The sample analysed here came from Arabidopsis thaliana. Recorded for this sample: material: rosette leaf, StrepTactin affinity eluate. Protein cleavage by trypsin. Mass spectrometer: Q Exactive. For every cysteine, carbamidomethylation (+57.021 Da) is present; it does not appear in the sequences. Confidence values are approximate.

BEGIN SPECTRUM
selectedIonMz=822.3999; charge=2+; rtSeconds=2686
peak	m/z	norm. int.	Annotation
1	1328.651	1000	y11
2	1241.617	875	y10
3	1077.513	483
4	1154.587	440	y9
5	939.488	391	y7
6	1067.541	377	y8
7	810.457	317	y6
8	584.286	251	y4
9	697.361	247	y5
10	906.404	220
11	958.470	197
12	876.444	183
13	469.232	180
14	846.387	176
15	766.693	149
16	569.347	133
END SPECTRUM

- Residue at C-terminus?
  Residue: arginine (R).

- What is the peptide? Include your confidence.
  SVESSSQELLDFFR
Match confidence: 99%
Lower-ranked matches: none